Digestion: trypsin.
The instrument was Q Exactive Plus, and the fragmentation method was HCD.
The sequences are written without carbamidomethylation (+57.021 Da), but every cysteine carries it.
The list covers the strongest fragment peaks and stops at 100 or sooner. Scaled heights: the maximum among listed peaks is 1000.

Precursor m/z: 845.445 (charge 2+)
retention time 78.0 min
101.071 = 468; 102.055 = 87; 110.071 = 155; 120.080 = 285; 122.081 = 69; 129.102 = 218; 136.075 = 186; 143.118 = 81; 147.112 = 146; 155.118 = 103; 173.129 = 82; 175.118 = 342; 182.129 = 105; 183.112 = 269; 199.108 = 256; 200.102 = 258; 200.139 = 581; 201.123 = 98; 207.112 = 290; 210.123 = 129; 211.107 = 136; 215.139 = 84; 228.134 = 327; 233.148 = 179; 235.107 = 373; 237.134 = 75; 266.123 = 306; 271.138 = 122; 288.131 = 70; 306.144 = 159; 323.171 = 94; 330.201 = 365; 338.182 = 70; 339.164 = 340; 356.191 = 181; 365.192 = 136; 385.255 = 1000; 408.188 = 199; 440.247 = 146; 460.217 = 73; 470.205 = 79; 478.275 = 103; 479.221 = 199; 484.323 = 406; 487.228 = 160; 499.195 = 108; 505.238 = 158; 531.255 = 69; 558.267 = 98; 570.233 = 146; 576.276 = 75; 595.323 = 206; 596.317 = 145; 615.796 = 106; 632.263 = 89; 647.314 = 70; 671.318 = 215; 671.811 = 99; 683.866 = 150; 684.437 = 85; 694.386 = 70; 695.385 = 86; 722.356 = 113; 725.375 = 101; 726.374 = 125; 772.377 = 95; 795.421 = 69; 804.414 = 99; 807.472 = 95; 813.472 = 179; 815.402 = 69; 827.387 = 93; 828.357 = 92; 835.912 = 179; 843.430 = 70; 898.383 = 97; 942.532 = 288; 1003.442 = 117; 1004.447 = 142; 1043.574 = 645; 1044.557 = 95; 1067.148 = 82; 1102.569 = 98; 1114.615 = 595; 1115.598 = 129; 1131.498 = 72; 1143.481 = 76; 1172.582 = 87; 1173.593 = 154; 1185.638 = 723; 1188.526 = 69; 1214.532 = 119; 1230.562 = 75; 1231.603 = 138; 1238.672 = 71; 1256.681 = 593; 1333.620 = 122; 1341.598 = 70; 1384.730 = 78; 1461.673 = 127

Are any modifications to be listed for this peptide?
No.

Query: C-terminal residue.
R = arginine.

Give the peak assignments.
175.118 -> y1, 385.255 -> y3, 484.323 -> y4, 684.437 -> y6, 813.472 -> y7, 942.532 -> y8, 1043.574 -> y9, 1114.615 -> y10, 1185.638 -> y11, 1256.681 -> y12, 1384.730 -> y13, 235.107 -> b2, 306.144 -> b3, 505.238 -> b5, 576.276 -> b6, 647.314 -> b7, 1238.672 -> y12-H2O, 683.866 -> y13-H2O^2, 288.131 -> b3-H2O, 487.228 -> b5-H2O, 558.267 -> b6-H2O, 207.112 -> a2, 271.138 -> int(AQA), 101.071 -> Imm-Q, 102.055 -> Imm-E, 120.080 -> Imm-F

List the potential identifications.
SFAQAAATEETVVPLR
Assignment confidence: confident
Probably mixed in: QVQCAM[Oxidation]FIVHQPTL/2 at m/z 844.42, with 228.134 -> b2, 233.148 -> y2, 330.201 -> y3, 356.191 -> b3, 694.386 -> y6, 807.472 -> y7